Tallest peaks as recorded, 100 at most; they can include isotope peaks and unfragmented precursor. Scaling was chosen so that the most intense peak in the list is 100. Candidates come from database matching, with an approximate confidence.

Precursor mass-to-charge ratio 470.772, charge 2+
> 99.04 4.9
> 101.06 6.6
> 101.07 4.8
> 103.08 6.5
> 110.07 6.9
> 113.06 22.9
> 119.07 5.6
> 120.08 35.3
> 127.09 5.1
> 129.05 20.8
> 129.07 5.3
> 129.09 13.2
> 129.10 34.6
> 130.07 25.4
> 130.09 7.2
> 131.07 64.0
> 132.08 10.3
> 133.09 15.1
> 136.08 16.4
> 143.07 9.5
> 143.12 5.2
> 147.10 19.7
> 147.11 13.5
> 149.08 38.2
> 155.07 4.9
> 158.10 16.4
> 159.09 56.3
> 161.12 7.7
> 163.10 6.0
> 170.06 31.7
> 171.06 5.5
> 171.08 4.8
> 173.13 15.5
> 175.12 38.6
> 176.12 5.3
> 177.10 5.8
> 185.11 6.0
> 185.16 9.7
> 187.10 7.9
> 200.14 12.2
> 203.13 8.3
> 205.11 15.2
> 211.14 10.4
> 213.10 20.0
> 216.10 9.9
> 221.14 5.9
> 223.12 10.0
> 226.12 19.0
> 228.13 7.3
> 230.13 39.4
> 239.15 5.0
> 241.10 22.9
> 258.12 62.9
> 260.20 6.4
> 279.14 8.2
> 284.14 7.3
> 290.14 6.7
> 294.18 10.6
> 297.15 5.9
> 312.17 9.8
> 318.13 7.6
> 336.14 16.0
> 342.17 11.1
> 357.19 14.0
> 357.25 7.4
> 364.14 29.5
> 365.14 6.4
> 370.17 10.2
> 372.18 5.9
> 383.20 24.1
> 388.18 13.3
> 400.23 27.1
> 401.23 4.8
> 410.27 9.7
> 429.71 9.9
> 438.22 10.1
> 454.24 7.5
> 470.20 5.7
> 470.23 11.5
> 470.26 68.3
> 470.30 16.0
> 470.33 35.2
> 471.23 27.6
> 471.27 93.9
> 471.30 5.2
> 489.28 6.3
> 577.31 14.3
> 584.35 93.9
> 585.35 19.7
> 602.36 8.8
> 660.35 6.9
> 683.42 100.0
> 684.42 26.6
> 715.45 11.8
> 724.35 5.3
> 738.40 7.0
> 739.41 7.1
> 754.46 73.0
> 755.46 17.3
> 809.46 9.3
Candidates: {"WAVIAPQR": "very high"}
Modifications: none
Elemental formula: C44H69N13O10
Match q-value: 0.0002
Protein match: Protein piwi (piwi, Q9VKM1)
Protein positions: 478-485
Precursor neutral mass: 939.529 Da
Order not fixed by the main ion series: I4-A5, P6-Q7
Ions assigned: 101.07 (imm. Q) | 159.09 (imm. W) | 175.12 (y1) | 176.12 (y1 13C) | 230.13 (a2) | 258.12 (b2) | 297.15 (int(APQ)) | 357.19 (b3) | 383.20 (y3-NH3) | 400.23 (y3) | 401.23 (y3 13C) | 454.24 (y4-NH3) | 584.35 (y5) | 585.35 (y5 13C) | 683.42 (y6) | 684.42 (y6 13C) | 754.46 (y7) | 755.46 (y7 13C)

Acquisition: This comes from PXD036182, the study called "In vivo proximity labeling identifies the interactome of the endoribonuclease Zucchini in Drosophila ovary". Source organism: Drosophila melanogaster. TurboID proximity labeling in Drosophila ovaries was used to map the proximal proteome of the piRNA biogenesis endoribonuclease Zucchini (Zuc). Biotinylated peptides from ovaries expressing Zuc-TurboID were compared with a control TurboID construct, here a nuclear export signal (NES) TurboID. The sample: material: ovary; extract: streptavidin-enriched biotinylated peptides. Enzyme: trypsin. Instrument used: Orbitrap Eclipse. Fragmentation used: HCD.